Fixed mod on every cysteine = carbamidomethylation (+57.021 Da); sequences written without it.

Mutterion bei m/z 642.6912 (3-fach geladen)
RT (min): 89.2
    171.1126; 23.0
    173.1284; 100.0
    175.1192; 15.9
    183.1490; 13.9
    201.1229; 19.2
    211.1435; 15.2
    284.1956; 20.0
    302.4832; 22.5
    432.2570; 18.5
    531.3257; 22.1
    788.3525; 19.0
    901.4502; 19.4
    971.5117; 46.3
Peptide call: TVTVGSVPLTPDEVVSVAR
Confidence: 0.90
Monoisotopic mass: 1925.0470 Da
Explained intensity: 77%
Bonds covered: 5 of 18
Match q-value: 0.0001
Measured neutral mass: 1925.052 Da
Peak labels:
internal VA 171.1126
a2+ 173.1284
y1+ 175.1192
internal PL-CO 183.1490
b2+ 201.1229
internal PL 211.1435
y4+ 432.2570
y5+ 531.3257
y9+ 971.5117

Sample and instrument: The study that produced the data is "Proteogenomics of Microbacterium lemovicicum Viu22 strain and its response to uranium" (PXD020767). Taxonomy: Microbacterium sp. LEw-1055. Experimental condition: strain: Viu22. The digesting enzyme was trypsin. Data were collected on Q Exactive HF.